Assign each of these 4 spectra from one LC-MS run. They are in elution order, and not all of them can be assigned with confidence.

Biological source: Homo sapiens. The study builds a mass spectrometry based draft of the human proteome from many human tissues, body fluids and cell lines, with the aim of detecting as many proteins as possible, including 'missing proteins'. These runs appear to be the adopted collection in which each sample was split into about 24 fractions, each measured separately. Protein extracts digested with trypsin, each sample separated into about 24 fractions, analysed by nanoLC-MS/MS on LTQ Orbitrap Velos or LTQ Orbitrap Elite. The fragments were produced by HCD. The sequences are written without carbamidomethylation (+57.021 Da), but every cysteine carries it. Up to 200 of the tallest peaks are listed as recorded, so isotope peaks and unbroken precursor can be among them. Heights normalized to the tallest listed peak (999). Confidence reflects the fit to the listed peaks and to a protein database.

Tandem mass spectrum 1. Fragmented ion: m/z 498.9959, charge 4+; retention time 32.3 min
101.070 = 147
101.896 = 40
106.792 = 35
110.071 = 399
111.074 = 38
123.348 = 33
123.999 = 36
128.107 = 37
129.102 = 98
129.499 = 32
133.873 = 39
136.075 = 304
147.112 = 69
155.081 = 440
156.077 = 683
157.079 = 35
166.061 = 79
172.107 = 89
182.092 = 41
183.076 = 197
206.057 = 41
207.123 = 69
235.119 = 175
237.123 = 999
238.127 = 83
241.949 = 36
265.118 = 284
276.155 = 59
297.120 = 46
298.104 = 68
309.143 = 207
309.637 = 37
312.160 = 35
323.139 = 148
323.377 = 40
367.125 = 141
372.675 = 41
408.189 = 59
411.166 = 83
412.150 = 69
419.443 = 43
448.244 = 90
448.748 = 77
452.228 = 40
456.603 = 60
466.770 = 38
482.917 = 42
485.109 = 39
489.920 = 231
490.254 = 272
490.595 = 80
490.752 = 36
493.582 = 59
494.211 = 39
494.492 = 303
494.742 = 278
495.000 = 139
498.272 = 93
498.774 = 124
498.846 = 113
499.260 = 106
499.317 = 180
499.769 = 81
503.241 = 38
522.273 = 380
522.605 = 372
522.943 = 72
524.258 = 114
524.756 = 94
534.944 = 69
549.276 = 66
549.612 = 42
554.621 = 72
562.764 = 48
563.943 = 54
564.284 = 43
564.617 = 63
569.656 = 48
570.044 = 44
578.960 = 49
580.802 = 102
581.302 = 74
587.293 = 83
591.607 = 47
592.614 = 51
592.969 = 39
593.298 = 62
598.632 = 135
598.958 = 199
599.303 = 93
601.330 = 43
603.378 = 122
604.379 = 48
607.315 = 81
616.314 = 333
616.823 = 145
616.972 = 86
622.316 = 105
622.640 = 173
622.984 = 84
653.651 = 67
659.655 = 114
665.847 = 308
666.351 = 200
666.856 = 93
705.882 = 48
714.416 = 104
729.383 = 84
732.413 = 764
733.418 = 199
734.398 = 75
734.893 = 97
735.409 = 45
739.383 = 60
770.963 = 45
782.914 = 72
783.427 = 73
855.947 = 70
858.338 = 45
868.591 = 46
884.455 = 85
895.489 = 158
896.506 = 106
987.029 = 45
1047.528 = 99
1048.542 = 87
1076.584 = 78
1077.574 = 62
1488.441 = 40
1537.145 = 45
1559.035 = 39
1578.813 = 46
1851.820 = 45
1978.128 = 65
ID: QADNPHVALYQARFPEH (99%)
Ions assigned:
ion	m/z
a1	101.070
immonium H	110.071
immonium H isotope	111.074
immonium Y	136.075
y1	156.077
y1 isotope	157.079
a2	172.107
b2-H2O	182.092
b2-NH3	183.076
b3-H2O	297.120
b3-NH3	298.104
b6-H2O²⁺	323.139
b7-H2O²⁺	372.675
b8-H2O²⁺	408.189
b4-H2O	411.166
b4-NH3	412.150
y12³⁺	489.920
y12³⁺ isotope	490.254
prec-H2O⁴⁺	494.492
prec-NH3⁴⁺	494.742
y13³⁺	522.273
y13³⁺ isotope	522.605
y13³⁺ 2nd isotope	522.943
y8²⁺	524.258
y8²⁺ isotope	524.756
y9²⁺	580.802
y9²⁺ isotope	581.302
y15³⁺	598.632
y10-H2O²⁺	607.315
y10²⁺	616.314
y16³⁺	622.316
y11²⁺	665.847
y11²⁺ isotope	666.351
y11²⁺ 2nd isotope	666.856
y13²⁺	782.914
y7	884.455
y8	1047.528

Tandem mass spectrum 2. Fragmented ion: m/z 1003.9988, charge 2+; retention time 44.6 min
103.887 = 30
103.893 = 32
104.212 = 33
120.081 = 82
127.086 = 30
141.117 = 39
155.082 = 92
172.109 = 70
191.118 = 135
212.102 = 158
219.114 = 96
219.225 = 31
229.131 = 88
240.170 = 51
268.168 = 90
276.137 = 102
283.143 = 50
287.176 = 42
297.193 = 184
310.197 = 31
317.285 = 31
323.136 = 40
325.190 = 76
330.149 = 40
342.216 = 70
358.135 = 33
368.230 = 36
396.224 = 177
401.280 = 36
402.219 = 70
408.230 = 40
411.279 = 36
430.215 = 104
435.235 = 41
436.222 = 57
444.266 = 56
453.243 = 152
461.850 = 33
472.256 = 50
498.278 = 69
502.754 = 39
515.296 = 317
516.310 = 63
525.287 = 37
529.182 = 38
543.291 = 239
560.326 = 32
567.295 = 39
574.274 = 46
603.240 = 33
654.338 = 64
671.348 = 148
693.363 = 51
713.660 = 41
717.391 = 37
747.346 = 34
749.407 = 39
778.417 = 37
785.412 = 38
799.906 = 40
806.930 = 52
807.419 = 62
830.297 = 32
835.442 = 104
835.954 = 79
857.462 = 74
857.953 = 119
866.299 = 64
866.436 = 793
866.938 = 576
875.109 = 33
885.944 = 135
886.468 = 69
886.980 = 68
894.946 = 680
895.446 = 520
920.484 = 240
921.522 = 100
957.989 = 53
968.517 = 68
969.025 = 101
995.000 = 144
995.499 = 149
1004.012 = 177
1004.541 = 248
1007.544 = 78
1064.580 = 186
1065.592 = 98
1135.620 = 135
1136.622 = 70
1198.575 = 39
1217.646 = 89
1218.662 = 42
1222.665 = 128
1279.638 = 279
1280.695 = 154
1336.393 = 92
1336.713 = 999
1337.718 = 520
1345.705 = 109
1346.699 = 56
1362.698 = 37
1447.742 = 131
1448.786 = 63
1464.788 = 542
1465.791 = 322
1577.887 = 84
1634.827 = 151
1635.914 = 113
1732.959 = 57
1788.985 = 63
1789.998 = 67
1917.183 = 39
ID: AFGPGLQGGSAGSPARFTIDT (90%)
Ions assigned:
ion	m/z
immonium F	120.081
a2	191.118
int GPG	212.102
b2	219.114
int PGL	268.168
b3	276.137
int GPGL	325.190
int PGLQ	396.224
b5	430.215
a6	515.296
b6-H2O	525.287
b6	543.291
b7-NH3	654.338
b7	671.348
y18²⁺	866.436
y18²⁺ isotope	866.938
y19-H2O²⁺	885.944
y19²⁺	894.946
y19²⁺ isotope	895.446
y8	920.484
prec-H2O²⁺	995.000
prec-H2O²⁺ isotope	995.499
y13	1279.638
y17	1634.827

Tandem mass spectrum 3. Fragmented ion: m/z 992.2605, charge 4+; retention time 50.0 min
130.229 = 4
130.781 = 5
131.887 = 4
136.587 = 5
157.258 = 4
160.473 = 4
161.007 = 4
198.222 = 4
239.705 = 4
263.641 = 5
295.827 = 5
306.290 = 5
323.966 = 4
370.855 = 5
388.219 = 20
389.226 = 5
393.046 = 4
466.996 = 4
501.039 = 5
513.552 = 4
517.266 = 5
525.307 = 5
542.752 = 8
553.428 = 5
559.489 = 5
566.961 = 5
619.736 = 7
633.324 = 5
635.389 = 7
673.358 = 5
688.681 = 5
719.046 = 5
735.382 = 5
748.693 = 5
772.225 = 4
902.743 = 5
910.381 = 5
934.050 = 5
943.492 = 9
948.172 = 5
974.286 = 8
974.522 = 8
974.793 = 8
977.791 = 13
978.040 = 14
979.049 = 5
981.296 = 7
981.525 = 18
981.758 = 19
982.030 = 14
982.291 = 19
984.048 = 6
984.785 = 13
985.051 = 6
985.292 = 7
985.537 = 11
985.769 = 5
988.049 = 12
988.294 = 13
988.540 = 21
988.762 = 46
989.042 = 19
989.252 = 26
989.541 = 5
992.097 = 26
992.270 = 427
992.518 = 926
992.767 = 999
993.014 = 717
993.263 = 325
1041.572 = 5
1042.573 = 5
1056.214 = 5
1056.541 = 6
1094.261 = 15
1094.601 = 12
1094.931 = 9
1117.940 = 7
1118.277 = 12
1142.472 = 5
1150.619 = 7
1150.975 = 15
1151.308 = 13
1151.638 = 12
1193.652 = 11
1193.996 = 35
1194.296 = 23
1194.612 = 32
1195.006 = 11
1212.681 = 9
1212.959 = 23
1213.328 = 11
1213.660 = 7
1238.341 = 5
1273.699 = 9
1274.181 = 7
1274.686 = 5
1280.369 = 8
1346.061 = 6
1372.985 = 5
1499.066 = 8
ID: QKMQVANHLKNQLLENEQRLQGMESRIGRETSSL (60%)
Ions assigned:
ion	m/z
b9-NH3²⁺	517.266
y17²⁺	974.522
prec⁴⁺	992.270
prec⁴⁺ isotope	992.518
prec⁴⁺ 2nd isotope	992.767
prec⁴⁺ 3rd isotope	993.014
y27³⁺	1056.214
y27³⁺ isotope	1056.541

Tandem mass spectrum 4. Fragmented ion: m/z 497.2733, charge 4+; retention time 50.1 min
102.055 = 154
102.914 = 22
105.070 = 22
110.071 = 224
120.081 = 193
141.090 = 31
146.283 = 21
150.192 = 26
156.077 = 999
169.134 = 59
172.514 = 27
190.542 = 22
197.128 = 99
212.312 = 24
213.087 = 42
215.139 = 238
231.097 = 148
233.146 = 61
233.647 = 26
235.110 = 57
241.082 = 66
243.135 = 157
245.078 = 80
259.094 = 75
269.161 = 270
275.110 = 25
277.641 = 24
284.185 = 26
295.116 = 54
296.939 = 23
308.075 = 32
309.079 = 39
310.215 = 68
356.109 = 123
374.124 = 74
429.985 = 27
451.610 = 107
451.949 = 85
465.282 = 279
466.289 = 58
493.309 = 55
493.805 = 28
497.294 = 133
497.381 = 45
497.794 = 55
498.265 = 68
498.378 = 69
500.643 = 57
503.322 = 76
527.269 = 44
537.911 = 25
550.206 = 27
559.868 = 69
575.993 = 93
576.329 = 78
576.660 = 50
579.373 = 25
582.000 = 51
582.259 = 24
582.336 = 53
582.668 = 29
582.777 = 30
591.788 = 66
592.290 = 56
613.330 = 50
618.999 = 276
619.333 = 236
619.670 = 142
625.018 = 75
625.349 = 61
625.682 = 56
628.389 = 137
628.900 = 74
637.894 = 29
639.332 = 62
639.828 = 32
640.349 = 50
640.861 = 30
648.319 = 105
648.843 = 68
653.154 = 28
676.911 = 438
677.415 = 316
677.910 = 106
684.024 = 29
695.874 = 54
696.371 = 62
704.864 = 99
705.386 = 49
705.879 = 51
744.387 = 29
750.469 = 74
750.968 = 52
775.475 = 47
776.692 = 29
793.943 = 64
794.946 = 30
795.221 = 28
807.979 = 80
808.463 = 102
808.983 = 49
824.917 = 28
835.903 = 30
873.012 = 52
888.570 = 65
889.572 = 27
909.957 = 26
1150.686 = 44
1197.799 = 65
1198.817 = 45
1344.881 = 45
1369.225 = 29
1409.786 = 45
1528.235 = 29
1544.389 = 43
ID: IEEDFPHIRSALLPVLH (99%)
Ions assigned:
ion	m/z
immonium E	102.055
immonium H	110.071
immonium F	120.081
y1	156.077
int PV-CO	169.134
int PV	197.128
a2	215.139
int EE-CO	231.097
y4²⁺	233.146
y4²⁺ isotope	233.647
int EE-H2O	241.082
b2	243.135
int ED	245.078
int EE	259.094
y2	269.161
int LPV	310.215
y12³⁺	451.610
y4	465.282
y4 isotope	466.289
y11²⁺	628.389
b11²⁺	648.319
y12²⁺	676.911
y12²⁺ isotope	677.415
y12²⁺ 2nd isotope	677.910
b12²⁺	704.864